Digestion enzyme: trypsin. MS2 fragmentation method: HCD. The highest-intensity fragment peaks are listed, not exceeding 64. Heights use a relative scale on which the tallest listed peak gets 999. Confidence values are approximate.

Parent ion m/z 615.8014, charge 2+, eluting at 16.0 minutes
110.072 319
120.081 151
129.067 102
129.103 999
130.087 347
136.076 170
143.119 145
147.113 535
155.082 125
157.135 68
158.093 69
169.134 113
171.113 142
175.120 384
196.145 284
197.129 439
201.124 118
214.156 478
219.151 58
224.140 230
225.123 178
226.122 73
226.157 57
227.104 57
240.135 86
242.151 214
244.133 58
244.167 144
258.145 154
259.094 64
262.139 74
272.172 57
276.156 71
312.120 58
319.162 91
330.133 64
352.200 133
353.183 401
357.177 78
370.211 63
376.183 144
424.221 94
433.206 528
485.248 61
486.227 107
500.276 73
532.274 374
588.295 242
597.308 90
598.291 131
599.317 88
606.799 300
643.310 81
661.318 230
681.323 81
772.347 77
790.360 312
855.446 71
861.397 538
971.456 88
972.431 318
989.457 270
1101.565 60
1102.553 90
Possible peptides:
- QLQAEEVGGGDK: confident, 99%
PTMs: none; Molecular formula: C50H83N15O21; Precursor error: -0.4 ppm; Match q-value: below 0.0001; Residues whose order the peaks leave open: Q1-L2
Peak labels: 129.10 y1-H2O, 130.09 y1-NH3, 147.11 y1, 214.16 a2, 224.14 b2-H2O, 225.12 b2-NH3, 242.15 b2, 244.13 y2-H2O, 259.09 EE internal, 262.14 y2, 312.12 AEE-H2O internal, 319.16 y3, 330.13 AEE internal, 352.20 b3-H2O, 353.18 b3-NH3, 370.21 b3, 376.18 y4, 424.22 b4-NH3, 433.21 y5, 486.23 y10-H2O^2, 532.27 y6, 606.80 parent-H2O^2, 643.31 y7-H2O, 661.32 y7, 681.32 b6-H2O, 772.35 y8-H2O, 790.36 y8, 861.40 y9, 972.43 y10-NH3, 989.46 y10